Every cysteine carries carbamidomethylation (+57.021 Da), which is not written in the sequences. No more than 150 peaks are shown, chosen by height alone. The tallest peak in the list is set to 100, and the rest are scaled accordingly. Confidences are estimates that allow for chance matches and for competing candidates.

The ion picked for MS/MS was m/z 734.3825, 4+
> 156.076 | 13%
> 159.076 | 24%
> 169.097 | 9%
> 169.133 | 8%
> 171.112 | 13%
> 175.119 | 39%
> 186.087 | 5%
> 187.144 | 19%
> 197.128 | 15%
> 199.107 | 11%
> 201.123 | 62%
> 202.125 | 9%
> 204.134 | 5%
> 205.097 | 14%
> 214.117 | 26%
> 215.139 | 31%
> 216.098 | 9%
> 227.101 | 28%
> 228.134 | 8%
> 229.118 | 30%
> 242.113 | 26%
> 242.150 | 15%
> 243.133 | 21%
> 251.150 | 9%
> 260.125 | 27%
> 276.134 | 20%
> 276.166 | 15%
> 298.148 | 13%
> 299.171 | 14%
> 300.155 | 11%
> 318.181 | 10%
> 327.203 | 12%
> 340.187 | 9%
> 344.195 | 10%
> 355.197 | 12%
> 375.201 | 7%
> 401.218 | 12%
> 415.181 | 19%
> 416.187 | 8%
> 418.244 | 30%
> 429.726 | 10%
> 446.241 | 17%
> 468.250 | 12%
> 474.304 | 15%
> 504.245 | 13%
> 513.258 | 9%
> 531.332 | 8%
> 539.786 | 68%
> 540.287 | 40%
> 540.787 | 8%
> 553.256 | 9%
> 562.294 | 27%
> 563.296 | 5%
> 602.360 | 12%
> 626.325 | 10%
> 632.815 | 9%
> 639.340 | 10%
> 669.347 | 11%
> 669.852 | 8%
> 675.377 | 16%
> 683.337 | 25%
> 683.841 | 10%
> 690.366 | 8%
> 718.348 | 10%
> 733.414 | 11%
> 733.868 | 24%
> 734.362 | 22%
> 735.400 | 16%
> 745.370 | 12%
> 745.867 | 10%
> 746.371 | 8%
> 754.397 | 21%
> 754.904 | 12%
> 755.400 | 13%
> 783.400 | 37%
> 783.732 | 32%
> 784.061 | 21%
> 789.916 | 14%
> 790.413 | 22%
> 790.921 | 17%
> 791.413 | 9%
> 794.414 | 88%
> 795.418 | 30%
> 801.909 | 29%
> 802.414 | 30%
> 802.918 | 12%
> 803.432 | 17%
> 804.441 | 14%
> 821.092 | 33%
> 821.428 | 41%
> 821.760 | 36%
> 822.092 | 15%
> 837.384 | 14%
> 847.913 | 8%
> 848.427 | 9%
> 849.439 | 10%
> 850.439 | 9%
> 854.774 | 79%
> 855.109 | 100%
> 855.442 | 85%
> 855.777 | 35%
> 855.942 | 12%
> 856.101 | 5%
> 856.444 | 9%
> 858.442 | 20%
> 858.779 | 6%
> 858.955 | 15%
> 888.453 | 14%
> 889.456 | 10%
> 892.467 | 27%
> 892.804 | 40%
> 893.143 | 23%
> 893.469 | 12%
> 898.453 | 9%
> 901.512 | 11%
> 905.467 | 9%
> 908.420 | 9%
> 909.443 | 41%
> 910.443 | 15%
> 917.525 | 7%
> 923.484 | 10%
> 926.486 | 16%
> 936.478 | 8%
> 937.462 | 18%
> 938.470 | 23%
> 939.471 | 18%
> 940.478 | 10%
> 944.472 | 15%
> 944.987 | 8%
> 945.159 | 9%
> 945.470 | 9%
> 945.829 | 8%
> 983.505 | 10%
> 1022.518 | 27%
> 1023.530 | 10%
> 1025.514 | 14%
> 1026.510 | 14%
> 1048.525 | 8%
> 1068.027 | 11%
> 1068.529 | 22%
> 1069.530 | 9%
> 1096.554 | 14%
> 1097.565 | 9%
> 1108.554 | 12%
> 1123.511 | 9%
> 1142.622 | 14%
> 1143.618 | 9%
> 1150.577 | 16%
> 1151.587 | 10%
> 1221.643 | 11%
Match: TGTLTLGRPELTDLTTADGFERDSVLR [99%]
PTMs: none
Monoisotopic mass: 2933.5094 Da
Matched intensity: 39%
Backbone bonds with an ion: 14 of 26
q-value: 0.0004
Species: Ruegeria pomeroyi
Order not shown by the fragments: T5-L6, G7-R8, P9-L11, L14-T15, A17-D18, G19-D23, S24-L26
Annotation:
175.119	y1 +R
474.304	y4 +SVL
539.786	y9^2
632.815	y11^2 +AD
683.337	y12^2 +T
790.413	y14^2 +LT
847.913	y15^2 +D
898.453	y16^2 +T
1068.027	y19^2 +PEL
783.400	y21^3 +GR
854.774	y23^3 +TL
892.467	y24^3 +L
945.159	y26^3 +GT
159.076	b2 +TG
260.125	b3 +T
821.092	b23^3
242.113	b3-H2O
355.197	b4-H2O
669.347	b13-H2O^2
1022.518	b20-NH3^2
340.187	int. PEL
540.287	y9^2 M+1
540.787	y9^2 M+2
669.852	b13-H2O^2 M+1
683.841	y12^2 M+1
783.732	y21^3 M+1
784.061	y21^3 M+2
790.921	y14^2 M+1
821.428	b23^3 M+1
821.760	b23^3 M+2
822.092	b23^3 M+3
855.109	y23^3 M+1
855.442	y23^3 M+2
855.777	y23^3 M+3
892.804	y24^3 M+1
893.143	y24^3 M+2
893.469	y24^3 M+3
1068.529	y19^2 M+1
Likely interfering peptide: HISPGGSSGGAGSAVMAGIGALAHGNDIGGSLR [z=4] - b2 251.150, y6 602.360, b10 837.384, y9 888.453, b11 908.420, y10 1025.514, y11 1096.554, b14 1123.511

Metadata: Species listed for the study: Alteromonas macleodii and Ruegeria pomeroyi DSS-3. Protein extracts, tryptic digest; trap and C18 Reprosil-Gold nanoLC column, 190 min formic acid/acetonitrile gradient; Orbitrap Fusion, orbitrap MS1 at 240000 resolution, data-dependent ion-trap MS/MS, label-free. Cleavage enzyme: trypsin. The experiment used Orbitrap Fusion as its mass spectrometer.